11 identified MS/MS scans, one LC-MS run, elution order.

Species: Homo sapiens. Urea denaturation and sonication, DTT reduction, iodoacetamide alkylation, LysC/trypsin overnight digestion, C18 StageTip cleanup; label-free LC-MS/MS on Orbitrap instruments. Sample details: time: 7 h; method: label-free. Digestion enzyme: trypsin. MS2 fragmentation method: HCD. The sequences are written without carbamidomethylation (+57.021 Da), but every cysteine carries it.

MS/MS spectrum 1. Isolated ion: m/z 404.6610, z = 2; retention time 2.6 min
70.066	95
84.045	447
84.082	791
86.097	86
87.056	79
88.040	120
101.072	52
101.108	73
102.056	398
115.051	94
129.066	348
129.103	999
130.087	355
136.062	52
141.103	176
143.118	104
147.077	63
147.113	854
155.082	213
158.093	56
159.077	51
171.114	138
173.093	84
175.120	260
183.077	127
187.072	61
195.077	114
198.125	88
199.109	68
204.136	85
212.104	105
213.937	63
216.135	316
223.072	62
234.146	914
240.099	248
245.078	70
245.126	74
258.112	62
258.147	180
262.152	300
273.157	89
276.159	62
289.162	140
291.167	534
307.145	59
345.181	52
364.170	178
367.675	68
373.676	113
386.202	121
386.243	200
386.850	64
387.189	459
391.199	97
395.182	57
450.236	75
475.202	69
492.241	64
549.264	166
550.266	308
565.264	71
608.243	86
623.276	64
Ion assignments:
m/z 84.05: imm E-18
m/z 84.08: imm K-17
m/z 88.04: imm D
m/z 101.11: imm K
m/z 102.06: a1
m/z 129.10: y1-18
m/z 130.09: y1-17
m/z 147.11: y1
m/z 173.09: a2
m/z 183.08: b2-18
m/z 307.15: y2
m/z 364.17: y3
m/z 475.20: y4-18
m/z 608.24: y5
Candidates:
- EADEGCK, 0.90
Cleavages seen: 4 of 6

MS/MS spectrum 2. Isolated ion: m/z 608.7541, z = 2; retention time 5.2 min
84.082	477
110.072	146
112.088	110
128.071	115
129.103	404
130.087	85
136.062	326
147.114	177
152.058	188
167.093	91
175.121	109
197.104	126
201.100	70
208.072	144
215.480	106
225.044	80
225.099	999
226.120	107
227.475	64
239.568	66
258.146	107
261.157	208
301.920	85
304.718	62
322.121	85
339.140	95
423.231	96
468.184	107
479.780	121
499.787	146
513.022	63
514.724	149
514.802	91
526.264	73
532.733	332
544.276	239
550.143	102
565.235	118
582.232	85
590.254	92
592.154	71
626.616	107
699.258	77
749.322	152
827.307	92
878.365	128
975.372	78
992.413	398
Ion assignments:
m/z 84.08: imm K-17
m/z 110.07: imm H
m/z 129.10: y1-18
m/z 130.09: y1-17
m/z 147.11: y1
m/z 197.10: a2
m/z 225.10: b2
m/z 261.16: y2
m/z 322.12: b3-17
m/z 339.14: b3
m/z 468.18: b4
m/z 565.24: y9^2
m/z 699.26: b6
m/z 749.32: y6
m/z 827.31: b7
m/z 878.37: y7
m/z 975.37: y8-17
m/z 992.41: y8
Candidates:
- SHNEACQENK, 0.99
Cleavages seen: 8 of 9

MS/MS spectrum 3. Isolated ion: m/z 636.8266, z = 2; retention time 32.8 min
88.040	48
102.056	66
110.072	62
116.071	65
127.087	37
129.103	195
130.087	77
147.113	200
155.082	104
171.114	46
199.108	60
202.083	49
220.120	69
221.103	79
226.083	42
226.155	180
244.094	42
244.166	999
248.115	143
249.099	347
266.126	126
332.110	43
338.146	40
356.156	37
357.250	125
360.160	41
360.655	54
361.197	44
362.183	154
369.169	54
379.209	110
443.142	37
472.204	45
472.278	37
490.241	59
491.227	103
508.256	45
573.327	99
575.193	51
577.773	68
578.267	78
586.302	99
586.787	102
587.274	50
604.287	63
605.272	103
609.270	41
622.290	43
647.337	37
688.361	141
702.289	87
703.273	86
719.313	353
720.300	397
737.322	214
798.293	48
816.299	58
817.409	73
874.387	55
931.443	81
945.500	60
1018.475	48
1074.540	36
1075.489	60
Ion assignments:
m/z 102.06: imm E
m/z 129.10: y1-18
m/z 130.09: y1-17
m/z 147.11: y1
m/z 171.11: a2
m/z 199.11: b2
m/z 586.30: y11^2
m/z 647.34: y6
m/z 945.50: y9
m/z 1074.54: y10
Candidates:
- TPEGLQESANVK, 0.90
Cleavages seen: 5 of 11
Likely co-fragmented peptide: QHLENDPGSNEDTDIPK (3+), giving y2 244.17, b2 266.13, y3 357.25, b3 379.21, y4 472.28, b4 508.26, y5 573.33, b6 737.32, y8 931.44, y9 1018.48, y10 1075.49

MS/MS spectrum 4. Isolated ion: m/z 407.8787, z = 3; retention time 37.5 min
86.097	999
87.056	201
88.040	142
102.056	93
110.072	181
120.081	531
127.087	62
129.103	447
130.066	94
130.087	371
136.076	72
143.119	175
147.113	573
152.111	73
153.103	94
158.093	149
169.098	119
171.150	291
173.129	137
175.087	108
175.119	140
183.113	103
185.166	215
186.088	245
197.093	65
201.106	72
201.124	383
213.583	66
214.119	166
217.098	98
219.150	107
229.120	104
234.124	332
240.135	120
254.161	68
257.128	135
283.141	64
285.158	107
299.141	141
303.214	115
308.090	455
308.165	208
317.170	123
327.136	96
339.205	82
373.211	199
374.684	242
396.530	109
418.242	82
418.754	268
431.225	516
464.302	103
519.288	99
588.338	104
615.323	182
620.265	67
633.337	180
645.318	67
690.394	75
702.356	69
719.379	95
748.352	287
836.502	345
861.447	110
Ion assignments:
m/z 86.10: imm L/I
m/z 87.06: a1
m/z 88.04: imm D
m/z 120.08: imm F
m/z 129.10: y1-18
m/z 130.09: y1-17
m/z 147.11: y1
m/z 152.11: y2^2
m/z 201.12: int LD-28
m/z 229.12: int LD
m/z 234.12: a2
m/z 303.21: y2
m/z 308.17: y5-18^2
m/z 317.17: y5^2
m/z 374.68: y6^2
m/z 418.24: y3
m/z 431.23: y7^2
m/z 519.29: y4
m/z 615.32: y5-18
m/z 633.34: y5
m/z 748.35: y6
m/z 861.45: y7
Candidates:
- NFVLDNTDRK, 0.90
- NVFLDNTDRK, 0.05
Cleavages seen: 7 of 9

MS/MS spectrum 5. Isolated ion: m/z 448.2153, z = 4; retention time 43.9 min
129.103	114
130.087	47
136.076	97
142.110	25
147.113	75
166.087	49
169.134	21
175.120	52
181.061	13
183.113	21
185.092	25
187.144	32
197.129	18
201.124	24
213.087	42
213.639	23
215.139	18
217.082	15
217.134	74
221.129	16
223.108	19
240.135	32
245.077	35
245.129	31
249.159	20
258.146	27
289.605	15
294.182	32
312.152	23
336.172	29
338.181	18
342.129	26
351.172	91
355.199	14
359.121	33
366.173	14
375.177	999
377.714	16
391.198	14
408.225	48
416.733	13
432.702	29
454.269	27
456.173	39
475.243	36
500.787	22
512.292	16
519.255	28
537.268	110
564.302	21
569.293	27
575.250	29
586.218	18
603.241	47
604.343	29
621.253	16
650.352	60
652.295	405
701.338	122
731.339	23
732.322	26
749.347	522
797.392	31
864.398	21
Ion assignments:
m/z 136.08: imm Y
m/z 175.12: y1
m/z 240.14: b2-18
m/z 258.15: b2
m/z 338.18: y2
m/z 351.17: y5^2
m/z 355.20: b3
m/z 432.70: y6^2
m/z 454.27: b4
m/z 475.24: y3
m/z 569.29: b5
m/z 701.34: y5
m/z 864.40: y6
Candidates:
- KEPVDEDLYPEHYR, 0.90
Cleavages seen: 9 of 13

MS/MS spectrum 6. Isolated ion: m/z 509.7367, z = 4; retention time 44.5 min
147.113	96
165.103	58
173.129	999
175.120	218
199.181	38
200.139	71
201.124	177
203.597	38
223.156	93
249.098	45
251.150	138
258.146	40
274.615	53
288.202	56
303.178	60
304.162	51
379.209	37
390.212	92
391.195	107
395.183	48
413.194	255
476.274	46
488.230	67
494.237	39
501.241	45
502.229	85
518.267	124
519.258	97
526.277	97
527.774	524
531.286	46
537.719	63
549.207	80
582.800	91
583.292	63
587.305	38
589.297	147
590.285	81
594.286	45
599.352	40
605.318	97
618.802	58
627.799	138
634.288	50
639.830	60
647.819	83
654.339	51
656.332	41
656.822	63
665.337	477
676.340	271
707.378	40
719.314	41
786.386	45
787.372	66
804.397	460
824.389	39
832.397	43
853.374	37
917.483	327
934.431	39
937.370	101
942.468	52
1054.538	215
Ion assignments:
m/z 175.12: y1
m/z 274.62: b5-18^2
m/z 304.16: y2
m/z 391.20: y3
m/z 501.24: y4-18
m/z 502.23: y4-17
m/z 519.26: y4
m/z 537.72: y9^2
m/z 549.21: b5-17
m/z 627.80: b12-17^2
m/z 634.29: y5
m/z 719.31: b7-17
m/z 832.40: b8-17
m/z 937.37: y8
Candidates:
- QEGHNLGLLHGDMDQSER, 0.90
Cleavages seen: 7 of 17
Likely co-fragmented peptide: SIFQHIQSAQSQR (3+), giving b2 201.12, y2 303.18, y3 390.21, y4 518.27, y6 676.34, y7 804.40, y8 917.48, y9 1054.54

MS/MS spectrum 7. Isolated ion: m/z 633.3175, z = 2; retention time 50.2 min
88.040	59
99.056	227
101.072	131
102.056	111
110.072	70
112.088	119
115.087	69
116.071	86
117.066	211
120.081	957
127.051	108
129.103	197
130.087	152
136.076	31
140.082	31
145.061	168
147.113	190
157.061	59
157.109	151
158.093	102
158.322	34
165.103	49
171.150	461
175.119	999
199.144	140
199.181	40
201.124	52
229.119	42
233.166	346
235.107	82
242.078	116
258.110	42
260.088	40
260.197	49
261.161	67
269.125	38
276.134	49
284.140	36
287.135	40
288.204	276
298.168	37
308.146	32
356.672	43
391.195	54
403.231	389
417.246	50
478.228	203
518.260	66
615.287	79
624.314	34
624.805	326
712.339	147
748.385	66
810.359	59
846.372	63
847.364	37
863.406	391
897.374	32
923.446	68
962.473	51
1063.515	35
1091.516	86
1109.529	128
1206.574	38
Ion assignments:
m/z 88.04: imm D
m/z 102.06: imm E
m/z 112.09: imm R-17
m/z 136.08: imm Y
m/z 157.11: y1-18
m/z 158.09: y1-17
m/z 175.12: y1
m/z 287.14: y2-17
m/z 403.23: y3
m/z 518.26: y4
m/z 624.31: p-18^2
m/z 624.81: p-17^2
m/z 748.39: b5
m/z 810.36: y6
m/z 846.37: b6-17
m/z 863.41: b6
m/z 923.45: y7
m/z 962.47: b7
m/z 1091.52: b8
m/z 1109.53: y8
Candidates:
- RWIYEDVER, 0.99
Cleavages seen: 7 of 8

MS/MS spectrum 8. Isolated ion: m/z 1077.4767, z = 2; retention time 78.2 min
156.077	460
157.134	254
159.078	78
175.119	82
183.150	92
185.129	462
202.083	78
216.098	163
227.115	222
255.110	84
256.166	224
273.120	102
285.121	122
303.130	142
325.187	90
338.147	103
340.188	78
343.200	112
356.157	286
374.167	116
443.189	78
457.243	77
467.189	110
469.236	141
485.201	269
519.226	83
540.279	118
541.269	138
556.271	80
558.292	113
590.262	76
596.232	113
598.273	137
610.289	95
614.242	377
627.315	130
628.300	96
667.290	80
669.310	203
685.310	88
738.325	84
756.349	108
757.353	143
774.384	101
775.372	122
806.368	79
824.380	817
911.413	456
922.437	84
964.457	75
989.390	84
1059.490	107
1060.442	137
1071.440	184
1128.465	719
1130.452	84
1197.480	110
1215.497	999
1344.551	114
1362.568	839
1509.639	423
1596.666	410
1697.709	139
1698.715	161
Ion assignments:
m/z 156.08: y1
m/z 157.13: a2
m/z 159.08: int AS
m/z 185.13: b2
m/z 202.08: int SN
m/z 216.10: int NT
m/z 227.12: y2
m/z 255.11: int ASN-18
m/z 256.17: b3
m/z 273.12: int ASN
m/z 285.12: int SNT-18
m/z 303.13: int SNT
m/z 325.19: b4-18
m/z 338.15: y3-18
m/z 340.19: int PIE
m/z 343.20: b4
m/z 356.16: y3
m/z 374.17: int ASNT
m/z 457.24: b5
m/z 467.19: y4-18
m/z 485.20: y4
m/z 540.28: b6-18
m/z 541.27: b6-17
m/z 558.29: b6
m/z 596.23: y5-18
m/z 598.27: int PIEEE
m/z 614.24: y5
m/z 627.32: b7-18
m/z 628.30: b7-17
m/z 669.31: int PIEEEA
m/z 774.38: b8-18
m/z 775.37: b8-17
m/z 806.37: y7-18
m/z 824.38: y7
m/z 911.41: y8
m/z 922.44: b9-17
m/z 1071.44: y9
m/z 1128.47: y10
m/z 1197.48: y11-18
m/z 1215.50: y11
m/z 1344.55: y12-18
m/z 1362.57: y12
m/z 1509.64: y13
m/z 1596.67: y14
m/z 1697.71: y15
m/z 1698.72: y15 iso1
Candidates:
- ALASNTSFFSGCSPIEEEAH, 0.99
Cleavages seen: 17 of 19

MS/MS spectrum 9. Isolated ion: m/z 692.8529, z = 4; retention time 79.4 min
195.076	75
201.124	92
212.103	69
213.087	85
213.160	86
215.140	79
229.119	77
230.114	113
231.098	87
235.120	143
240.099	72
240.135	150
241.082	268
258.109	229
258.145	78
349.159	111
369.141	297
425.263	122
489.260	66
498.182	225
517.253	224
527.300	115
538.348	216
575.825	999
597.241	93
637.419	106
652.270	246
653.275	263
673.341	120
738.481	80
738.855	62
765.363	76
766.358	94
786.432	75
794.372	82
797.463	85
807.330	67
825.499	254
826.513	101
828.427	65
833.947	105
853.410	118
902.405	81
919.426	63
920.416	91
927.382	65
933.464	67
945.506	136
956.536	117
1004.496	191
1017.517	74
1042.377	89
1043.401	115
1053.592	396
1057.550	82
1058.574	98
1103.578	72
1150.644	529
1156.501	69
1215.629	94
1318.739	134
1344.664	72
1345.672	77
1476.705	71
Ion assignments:
m/z 201.12: int TV
m/z 212.10: int NP
m/z 213.16: int VI
m/z 229.12: int EV
m/z 230.11: int EQ-28
m/z 231.10: a2
m/z 235.12: int PH
m/z 240.10: int EQ-18
m/z 241.08: b2-18
m/z 258.11: int EQ
m/z 369.14: b3-18
m/z 425.26: y3
m/z 498.18: b4-18
m/z 517.25: int PHNPA
m/z 527.30: y9^2
m/z 538.35: y4
m/z 575.83: y10^2
m/z 637.42: y5
m/z 765.36: b14-18^2
m/z 825.50: y7
m/z 833.95: y15^2
m/z 956.54: y8
m/z 1053.59: y9
m/z 1150.64: y10
m/z 1318.74: y12
Candidates:
- EEQEVAM[Oxidation]LGVPHNPAPPMSTVIHIR, 0.90
Cleavages seen: 9 of 24

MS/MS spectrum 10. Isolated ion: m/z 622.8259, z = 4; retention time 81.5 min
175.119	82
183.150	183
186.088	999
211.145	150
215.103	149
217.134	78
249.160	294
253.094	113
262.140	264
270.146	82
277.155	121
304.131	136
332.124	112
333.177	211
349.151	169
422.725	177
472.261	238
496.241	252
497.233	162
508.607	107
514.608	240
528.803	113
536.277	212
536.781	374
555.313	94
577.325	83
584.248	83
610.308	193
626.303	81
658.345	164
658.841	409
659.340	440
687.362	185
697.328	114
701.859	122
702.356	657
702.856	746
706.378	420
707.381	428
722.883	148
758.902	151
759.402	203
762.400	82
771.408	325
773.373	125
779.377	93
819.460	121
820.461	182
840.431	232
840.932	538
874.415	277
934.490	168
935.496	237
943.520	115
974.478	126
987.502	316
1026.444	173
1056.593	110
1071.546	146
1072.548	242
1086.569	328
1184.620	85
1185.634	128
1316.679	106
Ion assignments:
m/z 422.73: b7^2
m/z 472.26: b8^2
m/z 528.80: b9^2
m/z 577.33: b10^2
m/z 779.38: y7
m/z 934.49: y17-18^2
m/z 943.52: b8
m/z 1026.44: y9
m/z 1056.59: b9
Candidates:
- SHHLQLQVIPVPISCSTTDDIK, 0.90
Cleavages seen: 6 of 21
Likely co-fragmented peptide: GQYISPFHDIPIYADK (3+), giving b2 186.09, y2 262.14, y3 333.18, b3 349.15, y4 496.24, y6 706.38, y7 819.46, y9 1071.55

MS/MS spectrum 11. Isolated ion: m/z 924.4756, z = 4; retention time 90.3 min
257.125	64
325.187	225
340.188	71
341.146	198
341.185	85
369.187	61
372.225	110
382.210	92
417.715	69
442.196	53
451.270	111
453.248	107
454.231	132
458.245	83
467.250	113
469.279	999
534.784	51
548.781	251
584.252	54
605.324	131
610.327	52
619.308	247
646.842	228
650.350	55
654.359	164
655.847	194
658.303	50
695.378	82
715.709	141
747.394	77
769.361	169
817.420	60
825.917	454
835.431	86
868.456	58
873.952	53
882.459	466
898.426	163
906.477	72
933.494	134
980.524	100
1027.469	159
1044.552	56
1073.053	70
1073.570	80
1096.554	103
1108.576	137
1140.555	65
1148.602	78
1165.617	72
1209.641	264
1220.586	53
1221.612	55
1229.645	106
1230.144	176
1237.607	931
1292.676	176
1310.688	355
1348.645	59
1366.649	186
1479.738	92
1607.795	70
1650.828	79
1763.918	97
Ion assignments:
m/z 257.13: int QGA
m/z 325.19: int PVQ
m/z 340.19: int LEP
m/z 341.15: int PDQ
m/z 369.19: b3
m/z 372.23: y4
m/z 382.21: int PVQG
m/z 417.72: b7^2
m/z 453.25: int PVQGA
m/z 454.23: int PDQI
m/z 458.25: b8-18^2
m/z 467.25: b8^2
m/z 469.28: y5
m/z 548.78: b9^2
m/z 605.32: b10^2
m/z 610.33: b5
m/z 619.31: y12^2
m/z 646.84: b11-18^2
m/z 654.36: y7
m/z 655.85: b11^2
m/z 715.71: b20^3
m/z 747.39: b6
m/z 825.92: b15^2
m/z 873.95: b16-17^2
m/z 882.46: b16^2
m/z 898.43: y9
m/z 933.49: b8
m/z 980.52: b18^2
m/z 1027.47: y10
m/z 1044.55: b19^2
m/z 1073.05: b20^2
m/z 1096.55: b9
m/z 1108.58: b21^2
m/z 1140.56: y11
m/z 1209.64: b10
m/z 1220.59: y12-17
m/z 1229.65: b23^2
m/z 1230.14: b23^2 iso1
m/z 1237.61: y12
m/z 1292.68: b11-18
m/z 1310.69: b11
m/z 1348.65: y13-18
m/z 1366.65: y13
m/z 1479.74: y14
m/z 1607.80: y16
m/z 1650.83: b15
m/z 1763.92: b16
Candidates:
- RPDQIHSVYITPGADLPVQGALEPLEEDGQPPGAK, 0.99
Cleavages seen: 22 of 34